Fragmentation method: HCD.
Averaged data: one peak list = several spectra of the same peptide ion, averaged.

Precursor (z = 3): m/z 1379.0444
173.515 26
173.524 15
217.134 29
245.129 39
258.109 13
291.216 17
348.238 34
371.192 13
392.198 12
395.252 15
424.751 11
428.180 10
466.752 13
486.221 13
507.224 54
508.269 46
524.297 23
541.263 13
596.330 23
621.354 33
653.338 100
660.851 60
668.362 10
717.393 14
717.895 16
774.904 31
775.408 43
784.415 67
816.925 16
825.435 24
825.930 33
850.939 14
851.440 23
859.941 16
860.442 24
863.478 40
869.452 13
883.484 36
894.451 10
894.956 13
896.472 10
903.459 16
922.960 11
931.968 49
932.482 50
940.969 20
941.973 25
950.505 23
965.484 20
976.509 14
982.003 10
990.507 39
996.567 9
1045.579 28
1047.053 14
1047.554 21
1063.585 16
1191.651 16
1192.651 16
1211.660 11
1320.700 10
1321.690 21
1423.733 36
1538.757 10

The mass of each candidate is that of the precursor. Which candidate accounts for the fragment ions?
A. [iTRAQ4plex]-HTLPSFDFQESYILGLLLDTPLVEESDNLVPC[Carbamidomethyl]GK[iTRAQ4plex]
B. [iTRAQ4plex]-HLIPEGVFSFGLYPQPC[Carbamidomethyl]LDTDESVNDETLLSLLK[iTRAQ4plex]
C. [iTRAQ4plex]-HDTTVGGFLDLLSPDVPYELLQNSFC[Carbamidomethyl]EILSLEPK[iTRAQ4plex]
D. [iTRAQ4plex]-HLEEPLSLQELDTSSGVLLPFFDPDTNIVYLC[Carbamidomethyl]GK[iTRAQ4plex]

[iTRAQ4plex]-HLEEPLSLQELDTSSGVLLPFFDPDTNIVYLC[Carbamidomethyl]GK[iTRAQ4plex], candidate D.

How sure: 0.99
Assignments: b4 653.338 | y5 784.415 | b10^2+ 660.851 | PFFD internal 507.224 | b16-H2O^2+ isotope 932.482 | b16-H2O^2+ 931.968 | y3 508.269 | b12^2+ isotope 775.408 | b6 863.478 | PF internal 245.129 | b17^2+ 990.507 | y6 883.484 | y11 1423.733 | y2 348.238 | y4 621.354 | b13^2+ isotope 825.930 | b12^2+ 774.904 | PF-CO internal 217.134 | b8-H2O 1045.579 | b13^2+ 825.435 | b14-NH3^2+ 860.442 | b3 524.297 | b7 950.505 | b9^2+ 596.330 | b18^2+ isotope 1047.554 | b16^2+ 940.969 | y15^2+ 965.484 | y1 291.216 | b11^2+ isotope 717.895 | b9 isotope 1192.651 | b13-NH3^2+ 816.925 | b14-H2O^2+ 859.941 | b15-H2O^2+ 903.459 | b8 1063.585 | b9 1191.651 | b2 395.252 | b11^2+ 717.393 | b18^2+ 1047.053 | QE internal 258.109 | PDTNI internal 541.263 | LQE internal 371.192 | QELD internal 486.221 | b7-H2O^2+ 466.752 | PFF internal 392.198 | y9 1211.660 | b17-NH3^2+ 982.003 | y12 1538.757 | b10 1320.700 | PDTN internal 428.180 | PLSLQE internal 668.362 | y7 996.567